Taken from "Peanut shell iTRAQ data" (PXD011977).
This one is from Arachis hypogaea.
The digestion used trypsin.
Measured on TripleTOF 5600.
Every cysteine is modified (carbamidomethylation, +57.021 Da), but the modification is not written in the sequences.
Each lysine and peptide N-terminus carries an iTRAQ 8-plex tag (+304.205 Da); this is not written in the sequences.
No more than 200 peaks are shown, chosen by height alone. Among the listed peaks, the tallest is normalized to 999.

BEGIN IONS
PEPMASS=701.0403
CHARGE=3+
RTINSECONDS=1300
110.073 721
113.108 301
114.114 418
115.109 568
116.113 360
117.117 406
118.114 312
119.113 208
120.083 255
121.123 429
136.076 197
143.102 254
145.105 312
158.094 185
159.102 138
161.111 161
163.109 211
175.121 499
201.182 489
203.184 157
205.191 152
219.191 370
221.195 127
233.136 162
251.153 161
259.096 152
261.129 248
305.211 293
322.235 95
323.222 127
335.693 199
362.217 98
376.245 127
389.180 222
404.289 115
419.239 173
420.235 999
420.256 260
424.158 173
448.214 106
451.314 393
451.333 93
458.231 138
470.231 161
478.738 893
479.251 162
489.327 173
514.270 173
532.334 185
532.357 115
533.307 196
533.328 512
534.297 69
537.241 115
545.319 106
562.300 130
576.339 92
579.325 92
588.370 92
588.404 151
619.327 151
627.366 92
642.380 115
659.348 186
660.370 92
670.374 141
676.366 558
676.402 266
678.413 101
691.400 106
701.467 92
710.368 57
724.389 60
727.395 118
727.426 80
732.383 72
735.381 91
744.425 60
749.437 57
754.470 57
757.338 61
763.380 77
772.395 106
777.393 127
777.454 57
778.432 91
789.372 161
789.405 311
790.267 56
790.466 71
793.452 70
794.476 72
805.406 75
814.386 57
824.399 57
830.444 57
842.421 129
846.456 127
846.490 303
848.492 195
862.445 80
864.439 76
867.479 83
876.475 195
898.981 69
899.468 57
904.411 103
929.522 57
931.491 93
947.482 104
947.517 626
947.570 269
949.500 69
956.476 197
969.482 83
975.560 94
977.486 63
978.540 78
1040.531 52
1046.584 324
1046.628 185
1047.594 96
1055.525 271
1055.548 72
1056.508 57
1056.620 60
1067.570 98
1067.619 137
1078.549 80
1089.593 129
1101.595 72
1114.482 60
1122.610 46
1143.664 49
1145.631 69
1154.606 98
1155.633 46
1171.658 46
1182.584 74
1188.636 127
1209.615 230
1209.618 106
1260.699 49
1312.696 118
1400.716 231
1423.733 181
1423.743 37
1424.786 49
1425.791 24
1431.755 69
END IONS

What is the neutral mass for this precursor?
The calculation (m/z − 1.00728) × 3 returns 2100.099 Da.

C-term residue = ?
Arginine, i.e. R.

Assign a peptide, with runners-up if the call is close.
DIHGNDVVTGIPYQIR - 99%

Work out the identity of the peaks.
y(1) 175.121, y(4) 579.325, y(5) 676.366, y(7) 846.490, y(8) 947.517, y(9) 1046.584, y(11) 1260.699, y(13) 1431.755, b(1) 420.235, b(2) 533.328, b(3) 670.374, b(3)++ 335.693, b(4) 727.395, b(6) 956.476, b(6)++ 478.738, b(7) 1055.525, b(8) 1154.606, b(10) 1312.696, y(1)-NH3 158.094, y(4)-NH3 562.300, y(5)-NH3 659.348, y(8)-H2O 929.522, b(5)-NH3 824.399, b(6)-NH3++ 470.231, b(9)-H2O++ 619.327, a(3) 642.380, int PYQ 389.180, int HGND 424.158, immonium H 110.073, immonium Y 136.076, whole tag 305.211, tag reporter 113.108, tag reporter 114.114, tag reporter 115.109, tag reporter 116.113, tag reporter 117.117, tag reporter 118.114, tag reporter 119.113, tag reporter 121.123, y(9) M+1 1047.594

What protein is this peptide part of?
Uncharacterized protein (Ahy_B05g074259, A0A444YYC7), residues 34 to 49; the same sequence is also encoded elsewhere (other genes: 1).